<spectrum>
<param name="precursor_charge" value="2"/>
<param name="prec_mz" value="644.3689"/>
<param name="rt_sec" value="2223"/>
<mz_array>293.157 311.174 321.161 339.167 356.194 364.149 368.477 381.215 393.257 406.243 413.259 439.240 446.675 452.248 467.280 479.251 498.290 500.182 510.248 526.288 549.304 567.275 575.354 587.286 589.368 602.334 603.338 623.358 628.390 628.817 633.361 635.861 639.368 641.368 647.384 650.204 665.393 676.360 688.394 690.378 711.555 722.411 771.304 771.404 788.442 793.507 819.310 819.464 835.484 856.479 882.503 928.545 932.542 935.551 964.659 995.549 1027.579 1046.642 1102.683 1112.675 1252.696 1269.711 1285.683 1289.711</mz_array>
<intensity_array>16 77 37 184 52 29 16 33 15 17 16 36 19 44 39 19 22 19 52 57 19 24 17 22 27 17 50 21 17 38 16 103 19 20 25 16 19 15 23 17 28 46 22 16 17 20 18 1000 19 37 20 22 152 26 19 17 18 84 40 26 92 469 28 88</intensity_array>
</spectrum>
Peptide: (cam)-QGLLPVLESFK [possible, 55%]
What each peak is: {"339.167": "b3-NH3", "356.194": "b3", "364.149": "int(ESF)", "381.215": "y3", "452.248": "b4-NH3", "526.288": "int(PVLES)", "549.304": "b5-NH3", "635.861": "precursor-NH3²⁺", "647.384": "b6-H2O", "722.411": "y6", "819.464": "y7", "932.542": "y8"}

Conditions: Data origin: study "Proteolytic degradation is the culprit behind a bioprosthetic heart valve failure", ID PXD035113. organism=Homo sapiens. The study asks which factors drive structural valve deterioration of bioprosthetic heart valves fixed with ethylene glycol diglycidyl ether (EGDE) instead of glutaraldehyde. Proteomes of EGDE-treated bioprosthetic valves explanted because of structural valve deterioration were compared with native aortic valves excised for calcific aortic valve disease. Proteolysis: trypsin. What were the spectra measured on? maXis.